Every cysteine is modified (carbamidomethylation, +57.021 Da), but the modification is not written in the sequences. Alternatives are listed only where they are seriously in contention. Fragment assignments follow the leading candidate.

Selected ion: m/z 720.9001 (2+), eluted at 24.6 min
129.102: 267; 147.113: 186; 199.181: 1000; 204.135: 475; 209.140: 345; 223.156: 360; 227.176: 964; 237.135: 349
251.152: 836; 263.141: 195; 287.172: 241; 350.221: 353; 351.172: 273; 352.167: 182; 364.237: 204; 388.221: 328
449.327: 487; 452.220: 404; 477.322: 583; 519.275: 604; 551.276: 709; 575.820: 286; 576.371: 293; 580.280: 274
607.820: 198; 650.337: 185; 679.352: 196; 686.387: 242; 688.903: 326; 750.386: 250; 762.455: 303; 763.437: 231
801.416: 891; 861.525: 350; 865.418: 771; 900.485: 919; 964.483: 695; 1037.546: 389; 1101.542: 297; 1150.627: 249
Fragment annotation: 147.113 y1; 204.135 y2; 351.172 y3; 452.220 y4; 580.280 y5; 679.352 y6; 750.386 y7; 865.418 y8; 964.483 y9; 1101.542 y10; 551.276 y10²⁺; 607.820 y11²⁺; 227.176 b2; 477.322 b4; 762.455 b7; 861.525 b8; 129.102 y1-H2O; 287.172 y3-CH4SO; 388.221 y4-CH4SO; 686.387 y7-CH4SO; 801.416 y8-CH4SO; 900.485 y9-CH4SO; 1037.546 y10-CH4SO; 519.275 y10-CH4SO²⁺; 1150.627 y11-CH4SO; 575.820 y11-CH4SO²⁺; 199.181 a2; 449.327 a4; 688.903 precursor-CH4SO²⁺; 209.140 internal-HV-CO; 223.156 internal-LH-CO; 237.135 internal-HV; 251.152 internal-LH; 350.221 internal-LHV; 364.237 internal-ILH
Possible identities:
1. IILHVDAVQTM[Oxidation]GK [0.99]
Elemental formula: C63H109N17O19S
Calculated mass: 1439.7806 Da
Matched intensity: 93%
Bond coverage: 11 of 12
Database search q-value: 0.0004
Protein match: Cysteine desulfurase (nifS, D5RE20)
Protein's organism: Fusobacterium nucleatum
Neutral mass: 1439.786 Da
Residues the ladder does not order: none

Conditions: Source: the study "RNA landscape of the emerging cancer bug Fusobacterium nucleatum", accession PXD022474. The origin of the sample is Fusobacterium nucleatum subsp. nucleatum ATCC 23726. The study maps the RNA landscape of Fusobacterium nucleatum and tests the regulatory sRNA FoxI by proteomics. Total protein or outer membrane fractions were analysed from bacteria carrying an empty vector, a FoxI overexpression plasmid, or a plasmid expressing the mutant FoxI-3C, with a gel region of interest analysed. Sample details: strain: ATCC 23726. Protease: trypsin. Fragmentation was carried out by HCD, with Orbitrap Fusion as the instrument.